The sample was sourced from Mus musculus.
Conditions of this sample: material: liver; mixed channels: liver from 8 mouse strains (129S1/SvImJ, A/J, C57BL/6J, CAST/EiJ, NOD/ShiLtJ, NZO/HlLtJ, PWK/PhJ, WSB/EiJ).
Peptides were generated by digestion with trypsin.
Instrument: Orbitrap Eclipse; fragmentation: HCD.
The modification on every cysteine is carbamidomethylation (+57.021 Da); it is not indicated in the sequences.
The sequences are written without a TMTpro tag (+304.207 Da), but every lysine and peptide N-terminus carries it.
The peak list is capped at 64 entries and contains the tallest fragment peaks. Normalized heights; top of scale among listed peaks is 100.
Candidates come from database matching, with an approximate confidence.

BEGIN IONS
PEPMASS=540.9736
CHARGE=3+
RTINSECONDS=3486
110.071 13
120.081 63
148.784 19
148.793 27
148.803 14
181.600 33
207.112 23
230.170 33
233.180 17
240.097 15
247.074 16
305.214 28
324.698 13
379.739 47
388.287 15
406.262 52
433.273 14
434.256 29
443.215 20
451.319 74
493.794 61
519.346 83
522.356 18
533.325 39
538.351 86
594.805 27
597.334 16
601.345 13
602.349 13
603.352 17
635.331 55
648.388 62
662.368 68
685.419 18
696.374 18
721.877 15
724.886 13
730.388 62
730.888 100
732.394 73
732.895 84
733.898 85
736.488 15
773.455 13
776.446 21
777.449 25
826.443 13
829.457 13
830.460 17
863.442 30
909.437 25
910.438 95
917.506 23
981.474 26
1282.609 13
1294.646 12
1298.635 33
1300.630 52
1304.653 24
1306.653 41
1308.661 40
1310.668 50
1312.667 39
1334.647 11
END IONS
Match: QSDLDTLAK with a sodium ion in place of a proton (+21.982 Da); the site is not settled
P(correct): 0.40
Alternatives: -
Peak assignments: 451.319 = y1+, 522.356 = y2+, 736.488 = y4+, 493.794 = y6++, 433.273 = b1+, 635.331 = b3+, 305.214 = intact tag